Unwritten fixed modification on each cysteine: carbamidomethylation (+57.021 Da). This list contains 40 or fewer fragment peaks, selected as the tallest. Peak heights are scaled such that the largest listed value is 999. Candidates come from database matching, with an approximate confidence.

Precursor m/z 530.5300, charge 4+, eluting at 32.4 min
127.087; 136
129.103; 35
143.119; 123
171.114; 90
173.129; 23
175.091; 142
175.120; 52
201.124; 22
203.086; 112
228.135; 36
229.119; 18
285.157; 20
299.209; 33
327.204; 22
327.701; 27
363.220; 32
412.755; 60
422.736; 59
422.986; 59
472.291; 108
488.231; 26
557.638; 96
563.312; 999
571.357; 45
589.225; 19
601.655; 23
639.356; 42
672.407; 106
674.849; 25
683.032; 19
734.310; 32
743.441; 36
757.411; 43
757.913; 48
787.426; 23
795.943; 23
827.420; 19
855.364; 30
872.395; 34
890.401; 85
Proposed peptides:
#1 AMLDPPKPSRGPWRQ[+0.9840]PER [50%]
#2 AMLDPPKPSRGPWRQPER with an M+1 precursor [10%]
#3 anything else [40%]
The extra dalton could be deamidation or an isotope peak.
Measured neutral mass: 2118.091 Da
Marked peaks, taking the likeliest candidate:
127.087; 136 <unassigned>
129.103; 35 <unassigned>
143.119; 123 <unassigned>
171.114; 90 <unassigned>
173.129; 23 <unassigned>
175.091; 142 <a2>
175.120; 52 <y1>
201.124; 22 <unassigned>
203.086; 112 <b2>
228.135; 36 <unassigned>
229.119; 18 <unassigned>
285.157; 20 <unassigned>
299.209; 33 <unassigned>
327.204; 22 <unassigned>
327.701; 27 <unassigned>
363.220; 32 <unassigned>
412.755; 60 <unassigned>
422.736; 59 <unassigned>
422.986; 59 <unassigned>
472.291; 108 <unassigned>
488.231; 26 <unassigned>
557.638; 96 <unassigned>
563.312; 999 <unassigned>
571.357; 45 <unassigned>
589.225; 19 <unassigned>
601.655; 23 <unassigned>
639.356; 42 <unassigned>
672.407; 106 <unassigned>
674.849; 25 <y11-H2O^2>
683.032; 19 <unassigned>
734.310; 32 <unassigned>
743.441; 36 <unassigned>
757.411; 43 <unassigned>
757.913; 48 <unassigned>
787.426; 23 <y13-H2O^2>
795.943; 23 <unassigned>
827.420; 19 <unassigned>
855.364; 30 <unassigned>
872.395; 34 <unassigned>
890.401; 85 <unassigned>

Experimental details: The sample derives from Homo sapiens. The proteins had been digested by trypsin. MS2 fragmentation method: HCD.